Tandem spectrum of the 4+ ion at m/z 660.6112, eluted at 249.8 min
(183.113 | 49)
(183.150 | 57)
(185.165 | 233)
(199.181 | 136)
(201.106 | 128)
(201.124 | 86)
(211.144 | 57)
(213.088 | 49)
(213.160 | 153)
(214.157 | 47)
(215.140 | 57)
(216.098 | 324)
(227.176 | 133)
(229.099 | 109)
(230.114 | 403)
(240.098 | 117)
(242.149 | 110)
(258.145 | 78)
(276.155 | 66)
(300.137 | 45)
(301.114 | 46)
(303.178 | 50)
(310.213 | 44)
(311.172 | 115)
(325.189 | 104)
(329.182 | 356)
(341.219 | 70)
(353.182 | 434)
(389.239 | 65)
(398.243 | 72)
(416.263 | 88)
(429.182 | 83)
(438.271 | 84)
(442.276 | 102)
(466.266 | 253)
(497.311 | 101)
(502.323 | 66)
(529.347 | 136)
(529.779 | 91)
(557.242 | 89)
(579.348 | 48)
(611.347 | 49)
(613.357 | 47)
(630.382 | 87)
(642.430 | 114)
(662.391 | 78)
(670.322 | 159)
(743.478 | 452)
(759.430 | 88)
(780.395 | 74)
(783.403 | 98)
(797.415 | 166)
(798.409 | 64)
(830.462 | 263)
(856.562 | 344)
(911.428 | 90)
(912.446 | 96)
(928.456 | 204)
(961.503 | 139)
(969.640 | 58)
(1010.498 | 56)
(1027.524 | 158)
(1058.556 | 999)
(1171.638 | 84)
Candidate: VLQGVNGEMVLSQLLPMAEQLLEK
Estimated probability: 99%
Not ruled out: none in contention
Elemental formula: C116H199N29O36S2; Monoisotopic mass: 2638.4074 Da; Precursor error: +3.1 ppm; From protein: HEAT repeat-containing protein 1 (HEATR1, Q9H583); Protein's organism: Homo sapiens; Measured neutral mass: 2638.416 Da; Residues the ladder does not order: V1-L2, G7-E8, L11-L14, E23-K24
Marked peaks: 276.155 (y2) | 389.239 (y3) | 502.323 (y4) | 630.382 (y5) | 759.430 (y6) | 830.462 (y7) | 961.503 (y8) | 1058.556 (y9) | 529.779 (y9^2+) | 1171.638 (y10) | 213.160 (b2) | 341.219 (b3) | 398.243 (b4) | 497.311 (b5) | 611.347 (b6) | 797.415 (b8) | 928.456 (b9) | 1027.524 (b10) | 258.145 (y2-H2O) | 613.357 (y5-NH3) | 780.395 (b8-NH3) | 911.428 (b9-NH3) | 1010.498 (b10-NH3) | 185.165 (a2) | 300.137 (int. PMA) | 301.114 (int. NGE) | 311.172 (int. LSQ-H2O) | 329.182 (int. LSQ) | 429.182 (int. PMAE) | 557.242 (int. PMAEQ) | 670.322 (int. PMAEQL)

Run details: Organism(s): Homo sapiens. Experimental condition: material: cell line; strain: OVCAR5. Protein digestion was performed with trypsin. The technique used to fragment the peptides was HCD.